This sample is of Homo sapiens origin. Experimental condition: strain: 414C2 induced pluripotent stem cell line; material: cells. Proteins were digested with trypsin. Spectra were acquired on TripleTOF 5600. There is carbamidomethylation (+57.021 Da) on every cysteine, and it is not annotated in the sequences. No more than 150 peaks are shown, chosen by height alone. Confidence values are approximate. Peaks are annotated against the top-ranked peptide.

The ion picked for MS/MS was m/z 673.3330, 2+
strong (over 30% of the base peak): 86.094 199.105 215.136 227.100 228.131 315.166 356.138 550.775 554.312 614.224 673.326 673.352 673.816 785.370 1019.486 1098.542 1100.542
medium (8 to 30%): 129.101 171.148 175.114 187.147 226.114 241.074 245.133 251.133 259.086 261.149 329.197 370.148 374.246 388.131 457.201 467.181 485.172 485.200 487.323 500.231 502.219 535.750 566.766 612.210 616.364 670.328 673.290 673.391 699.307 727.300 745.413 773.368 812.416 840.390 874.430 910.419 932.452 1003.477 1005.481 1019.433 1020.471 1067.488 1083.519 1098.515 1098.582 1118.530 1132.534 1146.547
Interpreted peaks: 329.197 -> y3 +PGR | 554.312 -> y6 +PGA | 932.452 -> y9 +FCA | 1019.486 -> y10 +S | 1100.542 -> y11-H2O | 550.775 -> y11-H2O²⁺
Candidate sequences: {"VQVSFCAPGAPGR": "99%"}
Formula: C58H92N18O17S; Theoretical neutral mass: 1344.6609 Da; Precursor mass error: -7.0 ppm; Explained intensity: 12%; Protein: Ribonucleoprotein PTB-binding 2 (RAVER2, Q9HCJ3); Protein's organism: Homo sapiens; Neutral mass: 1344.651 Da